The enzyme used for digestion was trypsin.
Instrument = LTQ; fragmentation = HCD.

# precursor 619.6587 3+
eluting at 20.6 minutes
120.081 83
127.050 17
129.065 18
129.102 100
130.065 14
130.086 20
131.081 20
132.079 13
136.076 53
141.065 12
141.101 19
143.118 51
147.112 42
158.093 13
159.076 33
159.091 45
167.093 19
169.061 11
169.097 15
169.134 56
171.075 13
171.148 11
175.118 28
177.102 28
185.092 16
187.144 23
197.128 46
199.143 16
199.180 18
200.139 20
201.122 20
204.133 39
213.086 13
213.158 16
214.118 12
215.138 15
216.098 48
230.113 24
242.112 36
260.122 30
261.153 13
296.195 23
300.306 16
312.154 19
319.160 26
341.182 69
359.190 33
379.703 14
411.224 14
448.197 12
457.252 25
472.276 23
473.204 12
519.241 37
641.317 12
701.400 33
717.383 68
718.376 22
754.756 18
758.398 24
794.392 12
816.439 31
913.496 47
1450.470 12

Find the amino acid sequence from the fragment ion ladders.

The precursor, m/z 619.6587 with charge state 3+, has neutral mass 1855.954 Da.

Stepping through the y ions from the C-terminus, beginning from water plus a proton (19.018):
y1 147.112: +128.094 = K
y2 204.133: +57.021 = G
y3 319.160: +115.027 = D
y4 448.197: +129.037 = E
y5 519.241: +71.044 = A
y7 717.383: +198.142 = perhaps V + V
y8 816.439: +99.056 = V
y9 913.496: +97.057 = P
MH+ minus the last y ion: 943.47 = residues not identified by this step

b series, read from the N-terminus, beginning at a proton (1.007):
b1 159.076: +158.069 = T with the terminal +57.02
b2 260.122: +101.046 = T
b3 359.190: +99.068 = V
b4 472.276: +113.086 = L/I
b(n) 758.398: +286.122 = residues not identified by this step

The complement of y 913.496 lies 186.07 from b 758.398: perhaps W, or A + D, or E + G (order unknown)

Combined: [+57.0215]-TTVL[286.122 Da][186.07 Da]PV[198.142 Da]AEDGK. These steps give only the mass of each gap. L is written for L/I.

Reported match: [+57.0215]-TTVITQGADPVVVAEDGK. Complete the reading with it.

Gap 286.122 -> TQG (286.128)
Gap 186.07 -> AD (186.064)
Gap 198.142 -> VV (198.137)
Peptide mass: 1855.953 Da (calculated).

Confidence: 90%
Ion assignments: y1-H2O at 129.102 | y1-NH3 at 130.086 | a1 at 131.081 | y1 at 147.112 | b1 at 159.076 | y2 at 204.133 | b2-H2O at 242.112 | b2 at 260.122 | int(PVV) at 296.195 | int(DPV) at 312.154 | y3 at 319.160 | b3-H2O at 341.182 | b3 at 359.190 | int(DPVV) at 411.224 | y4 at 448.197 | y9++ at 457.252 | b4 at 472.276 | y5 at 519.241 | y7 at 717.383 | b7 at 758.398 | y8 at 816.439 | y9 at 913.496